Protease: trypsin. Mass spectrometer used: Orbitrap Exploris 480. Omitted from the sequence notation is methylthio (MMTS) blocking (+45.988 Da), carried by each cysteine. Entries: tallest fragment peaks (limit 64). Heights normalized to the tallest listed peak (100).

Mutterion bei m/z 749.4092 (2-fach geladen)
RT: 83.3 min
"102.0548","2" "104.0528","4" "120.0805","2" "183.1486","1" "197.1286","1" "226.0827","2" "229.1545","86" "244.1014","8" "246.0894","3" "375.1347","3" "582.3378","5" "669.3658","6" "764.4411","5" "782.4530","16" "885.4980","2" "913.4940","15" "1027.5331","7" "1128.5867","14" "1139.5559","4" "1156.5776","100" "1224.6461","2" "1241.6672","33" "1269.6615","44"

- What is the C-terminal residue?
  That is leucine or isoleucine (L/I).

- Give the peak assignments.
  229.1545 y2, 582.3378 b6, 669.3658 b7, 782.4530 b8, 913.4940 b9, 1027.5331 b10, 1156.5776 b11, 1269.6615 b12, 764.4411 b8-H2O, 1139.5559 b11-NH3, 885.4980 a9, 1128.5867 a11, 1241.6672 a12, 246.0894 int(MN), 375.1347 int(MNE), 102.0548 Imm-E, 104.0528 Imm-M

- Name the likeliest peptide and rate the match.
  - RSPGLASIMNEIPL (confidence 99%)

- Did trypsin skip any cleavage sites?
  Yes; the enzyme missed 1, after R1.

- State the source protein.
  Vitellogenin (AOXY_G13921, A0AAD8D8W9, Acipenser oxyrinchus), residues 1480 to 1493.